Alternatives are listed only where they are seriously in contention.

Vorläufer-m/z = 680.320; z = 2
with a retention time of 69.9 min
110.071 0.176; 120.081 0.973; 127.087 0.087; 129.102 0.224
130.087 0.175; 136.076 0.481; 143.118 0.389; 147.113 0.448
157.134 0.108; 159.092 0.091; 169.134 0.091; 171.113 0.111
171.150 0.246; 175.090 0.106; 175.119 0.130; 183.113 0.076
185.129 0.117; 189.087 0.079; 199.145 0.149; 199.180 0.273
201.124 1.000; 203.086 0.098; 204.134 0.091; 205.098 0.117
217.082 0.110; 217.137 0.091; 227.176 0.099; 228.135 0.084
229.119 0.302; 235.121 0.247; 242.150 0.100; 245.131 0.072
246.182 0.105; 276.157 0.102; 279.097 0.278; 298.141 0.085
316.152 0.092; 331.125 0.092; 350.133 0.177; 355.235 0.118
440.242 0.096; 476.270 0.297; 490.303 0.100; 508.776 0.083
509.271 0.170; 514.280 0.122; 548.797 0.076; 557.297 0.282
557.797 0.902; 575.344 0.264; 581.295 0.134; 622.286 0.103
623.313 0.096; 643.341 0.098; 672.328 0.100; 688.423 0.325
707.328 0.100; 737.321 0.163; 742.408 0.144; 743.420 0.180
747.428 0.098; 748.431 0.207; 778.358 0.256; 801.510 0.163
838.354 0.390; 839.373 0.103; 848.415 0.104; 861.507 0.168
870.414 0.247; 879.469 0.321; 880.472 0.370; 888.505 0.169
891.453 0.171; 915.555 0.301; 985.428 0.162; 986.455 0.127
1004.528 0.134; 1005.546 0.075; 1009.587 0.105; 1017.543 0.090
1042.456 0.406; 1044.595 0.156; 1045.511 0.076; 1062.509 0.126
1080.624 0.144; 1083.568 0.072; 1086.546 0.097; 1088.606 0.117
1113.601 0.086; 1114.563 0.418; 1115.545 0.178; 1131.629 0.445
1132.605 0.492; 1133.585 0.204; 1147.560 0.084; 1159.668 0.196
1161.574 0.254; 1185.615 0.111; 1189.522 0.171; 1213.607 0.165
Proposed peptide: GIFGFTDSDCIGK
Chance of being right: 0.95
Chemical formula: C60H90N14O20S; Calculated monoisotopic mass: 1358.6177 Da; Share of listed intensity explained: 20%; Backbone bonds with an ion: 8 of 12; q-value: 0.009; Protein match: Tryptophan--tRNA ligase, cytoplasmic (Wars1, P32921); Protein positions: 269-281
Assignments:
120.081	imm F
129.102	y1-H2O
130.087	y1-NH3
143.118	a2
147.113	y1
171.113	b2
204.134	y2
622.286	y6
623.313	b6
737.321	y7
838.354	y8
985.428	y9
1042.456	y10
1189.522	y11

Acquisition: The specimen is from Mus musculus. Experimental condition: material: primary myoblasts; genotype: floxed control (Tnf flox); time: 2 days differentiation; extract: cytoplasmic protein fraction. Digestion: trypsin. Fragmentation: HCD; instrument: Orbitrap Exploris 480.